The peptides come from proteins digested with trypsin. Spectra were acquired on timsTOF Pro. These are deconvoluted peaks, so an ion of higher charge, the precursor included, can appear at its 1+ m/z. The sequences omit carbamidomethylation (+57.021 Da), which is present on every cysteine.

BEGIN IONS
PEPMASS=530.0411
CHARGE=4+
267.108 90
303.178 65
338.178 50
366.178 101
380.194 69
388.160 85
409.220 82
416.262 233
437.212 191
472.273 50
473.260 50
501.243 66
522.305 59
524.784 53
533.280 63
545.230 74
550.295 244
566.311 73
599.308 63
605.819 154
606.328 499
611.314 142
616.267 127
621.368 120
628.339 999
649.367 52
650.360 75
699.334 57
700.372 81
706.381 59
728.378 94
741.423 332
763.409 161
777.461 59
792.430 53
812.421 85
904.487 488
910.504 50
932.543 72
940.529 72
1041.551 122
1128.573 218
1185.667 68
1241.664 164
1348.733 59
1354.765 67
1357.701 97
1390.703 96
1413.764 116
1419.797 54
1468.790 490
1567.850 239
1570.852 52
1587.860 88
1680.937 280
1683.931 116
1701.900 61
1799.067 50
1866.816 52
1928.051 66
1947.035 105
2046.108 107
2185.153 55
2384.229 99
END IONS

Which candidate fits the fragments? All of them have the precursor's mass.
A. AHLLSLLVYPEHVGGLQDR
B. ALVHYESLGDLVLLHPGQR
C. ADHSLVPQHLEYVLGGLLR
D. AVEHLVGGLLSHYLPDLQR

D, peptide AVEHLVGGLLSHYLPDLQR.

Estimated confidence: secure, 99%
Marked peaks: 267.108 -> internal-EH | 303.178 -> y2 | 366.178 -> internal-VEH | 380.194 -> internal-EHL | 388.160 -> internal-SHY | 409.220 -> a4 | 416.262 -> y3 | 437.212 -> b4 | 501.243 -> internal-LSHY | 522.305 -> a5 | 550.295 -> b5 | 611.314 -> y5-17 | 621.368 -> a6 | 628.339 -> y5 | 649.367 -> b6 | 706.381 -> b7 | 741.423 -> y6 | 763.409 -> b8 | 904.487 -> y7 | 1041.551 -> y8 | 1128.573 -> y9 | 1241.664 -> y10 | 1354.765 -> y11 | 1468.790 -> y13 | 1567.850 -> y14 | 1680.937 -> y15 | 1701.900 -> b16 | 1947.035 -> y17 | 2046.108 -> y18